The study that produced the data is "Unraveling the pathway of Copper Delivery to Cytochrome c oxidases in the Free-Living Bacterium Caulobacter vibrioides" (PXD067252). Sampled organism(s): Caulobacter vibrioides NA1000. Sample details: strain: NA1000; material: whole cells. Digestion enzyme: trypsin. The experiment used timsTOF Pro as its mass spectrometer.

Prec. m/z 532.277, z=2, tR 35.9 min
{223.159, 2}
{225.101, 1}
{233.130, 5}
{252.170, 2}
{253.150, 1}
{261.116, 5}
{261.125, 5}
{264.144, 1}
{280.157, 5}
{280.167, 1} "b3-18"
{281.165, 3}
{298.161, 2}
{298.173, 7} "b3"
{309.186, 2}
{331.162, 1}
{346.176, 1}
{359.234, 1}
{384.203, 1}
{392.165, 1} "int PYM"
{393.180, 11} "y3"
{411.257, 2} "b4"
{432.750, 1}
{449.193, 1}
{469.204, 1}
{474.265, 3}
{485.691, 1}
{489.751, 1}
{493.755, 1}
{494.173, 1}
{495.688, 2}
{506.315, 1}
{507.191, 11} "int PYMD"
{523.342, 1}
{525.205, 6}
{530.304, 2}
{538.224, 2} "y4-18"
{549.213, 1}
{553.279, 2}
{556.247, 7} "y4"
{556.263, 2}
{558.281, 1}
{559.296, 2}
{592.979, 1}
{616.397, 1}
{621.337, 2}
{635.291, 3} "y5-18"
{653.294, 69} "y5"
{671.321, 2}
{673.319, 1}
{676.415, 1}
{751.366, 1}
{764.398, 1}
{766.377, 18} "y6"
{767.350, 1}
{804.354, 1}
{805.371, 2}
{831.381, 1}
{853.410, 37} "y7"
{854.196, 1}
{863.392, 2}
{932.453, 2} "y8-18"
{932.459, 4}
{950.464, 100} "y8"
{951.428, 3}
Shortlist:
1) IPSLPYMDK 0.99
Theoretical neutral mass: 1062.5420 Da; Bonds covered: 6 of 8; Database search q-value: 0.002; Species: Caulobacter vibrioides; Specificity: one end was not made by the enzyme